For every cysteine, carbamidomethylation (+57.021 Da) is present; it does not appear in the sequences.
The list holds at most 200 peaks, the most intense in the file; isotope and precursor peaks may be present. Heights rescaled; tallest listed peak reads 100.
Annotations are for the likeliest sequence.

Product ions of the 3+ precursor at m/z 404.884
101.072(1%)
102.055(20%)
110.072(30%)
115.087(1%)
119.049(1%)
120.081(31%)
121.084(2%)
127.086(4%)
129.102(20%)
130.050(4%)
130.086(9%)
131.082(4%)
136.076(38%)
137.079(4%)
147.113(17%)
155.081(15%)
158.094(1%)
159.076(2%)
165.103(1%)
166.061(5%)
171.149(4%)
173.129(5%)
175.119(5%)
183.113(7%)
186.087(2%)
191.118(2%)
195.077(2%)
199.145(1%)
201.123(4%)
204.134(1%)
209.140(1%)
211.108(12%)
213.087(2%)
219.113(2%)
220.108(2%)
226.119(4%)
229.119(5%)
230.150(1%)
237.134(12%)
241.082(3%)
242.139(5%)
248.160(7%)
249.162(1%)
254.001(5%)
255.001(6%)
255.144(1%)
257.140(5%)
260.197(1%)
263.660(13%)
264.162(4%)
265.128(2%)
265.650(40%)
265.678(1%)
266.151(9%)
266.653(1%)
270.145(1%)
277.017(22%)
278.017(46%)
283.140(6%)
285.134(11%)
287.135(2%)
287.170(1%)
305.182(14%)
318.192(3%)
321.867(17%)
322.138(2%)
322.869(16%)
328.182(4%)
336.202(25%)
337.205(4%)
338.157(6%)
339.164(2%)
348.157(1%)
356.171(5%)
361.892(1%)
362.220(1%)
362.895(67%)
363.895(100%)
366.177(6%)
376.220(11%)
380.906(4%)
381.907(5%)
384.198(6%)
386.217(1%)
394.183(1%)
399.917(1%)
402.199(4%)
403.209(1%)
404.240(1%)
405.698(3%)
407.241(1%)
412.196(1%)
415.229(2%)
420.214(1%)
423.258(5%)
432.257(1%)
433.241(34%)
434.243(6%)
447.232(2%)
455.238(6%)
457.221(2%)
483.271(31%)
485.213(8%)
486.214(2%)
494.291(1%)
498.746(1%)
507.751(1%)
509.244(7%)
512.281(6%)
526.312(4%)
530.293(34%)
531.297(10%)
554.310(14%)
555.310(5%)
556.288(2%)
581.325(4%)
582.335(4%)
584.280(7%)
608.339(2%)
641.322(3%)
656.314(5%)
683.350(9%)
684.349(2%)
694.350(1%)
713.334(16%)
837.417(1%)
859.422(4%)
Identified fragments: immonium E 102.055; immonium H 110.072; immonium F 120.081; immonium F iso1 121.084; y1-H2O 129.102; y1-NH3 130.086; y1 147.113; a2 171.149; int. GAG 186.087; b2 199.145; int. PGA 226.119; y2-H2O 230.150; b4^2 242.139; y2 248.160; y2 iso1 249.162; y6-NH3^2 257.140; y6^2 265.650; y6^2 iso1 266.151; y6^2 iso2 266.653; int. PGAG 283.140; int. GAGT 287.135; y3-H2O 287.170; y3 305.182; b3-H2O 318.192; b3 336.202; b3 iso1 337.205; int. FAE 348.157; int. HFA 356.171; y4 376.220; y5-H2O 415.229; y5 433.241; y5 iso1 434.243; int. VHFA 455.238; b4 483.271; int. HFAE 485.213; int. HFAE iso1 486.214; y10-H2O^2 498.746; y10^2 507.751; y6-H2O 512.281; a5 526.312; y6 530.293; y6 iso1 531.297; b5 554.310; b5 iso1 555.310; y7-H2O 641.322; b6 683.350; b6 iso1 684.349; b8 837.417; y9-H2O 859.422
Proposed peptide: VVHFAEPGAGTK
Confidence: 99%
Competing matches: none close
Formula: C55H85N15O16 | Theoretical neutral mass: 1211.6299 Da | Backbone bonds with an ion: 10 of 11 | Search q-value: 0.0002 | Protein match: Unconventional myosin-XVIIIa (Myo18a, Q9JMH9) | Location: 253-264 | Protein's organism: Mus musculus | Observed mass: 1211.630 Da | Order not shown by the fragments: none

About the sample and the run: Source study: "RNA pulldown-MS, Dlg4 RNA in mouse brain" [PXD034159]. Biological source: Mus musculus. Conditions of this sample: material: brain lysate; extract: RNA pulldown eluate (biotin elution). The enzyme used for digestion was trypsin. Data acquired on Q Exactive HF.